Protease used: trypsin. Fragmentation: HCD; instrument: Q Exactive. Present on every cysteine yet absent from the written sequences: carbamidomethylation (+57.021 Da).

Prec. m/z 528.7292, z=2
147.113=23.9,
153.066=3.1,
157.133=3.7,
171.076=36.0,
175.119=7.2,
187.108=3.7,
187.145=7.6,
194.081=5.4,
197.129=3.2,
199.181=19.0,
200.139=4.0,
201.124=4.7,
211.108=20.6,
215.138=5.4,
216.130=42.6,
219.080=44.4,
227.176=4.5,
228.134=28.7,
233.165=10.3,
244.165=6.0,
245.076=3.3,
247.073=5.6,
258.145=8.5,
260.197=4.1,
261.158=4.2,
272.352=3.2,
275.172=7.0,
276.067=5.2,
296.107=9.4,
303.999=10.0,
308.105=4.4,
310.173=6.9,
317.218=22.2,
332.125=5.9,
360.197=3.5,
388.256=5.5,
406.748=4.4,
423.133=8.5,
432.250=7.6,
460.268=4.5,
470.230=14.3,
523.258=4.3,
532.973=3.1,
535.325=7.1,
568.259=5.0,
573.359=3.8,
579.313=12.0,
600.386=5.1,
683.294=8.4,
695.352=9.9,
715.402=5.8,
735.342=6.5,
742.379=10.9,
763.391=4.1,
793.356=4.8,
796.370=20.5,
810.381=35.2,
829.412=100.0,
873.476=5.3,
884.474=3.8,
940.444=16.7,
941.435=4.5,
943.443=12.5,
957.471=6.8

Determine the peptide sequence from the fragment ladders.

Neutral mass 1055.444 Da (precursor m/z 528.7292, 2+).

The y series goes from the C-terminus, and its starting value is water plus a proton (19.018):
y1 147.113: +128.095 = K
y2 275.172: +128.059 = Q
y3 388.256: +113.084 = L/I
y4 535.325: +147.069 = F
y5 695.352: +160.027 = C(+57.02)
y6 810.381: +115.029 = D
Remainder from the last y ion to MH+: 246.07 = a gap, perhaps D + M

Sequence with mass gaps: <gap 246.07>DCFLQK. L is written for L/I.

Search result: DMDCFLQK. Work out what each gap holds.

The gap of 246.07 is DM, calculated 246.067.
Whole peptide: calculated 1055.442 Da, measured 1055.444.

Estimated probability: 0.99
Peaks accounted for:
147.113  y1
219.080  a2
247.073  b2
258.145  y2-NH3
275.172  y2
388.256  y3
423.133  DCF internal
535.325  y4
695.352  y5
793.356  y6-NH3
810.381  y6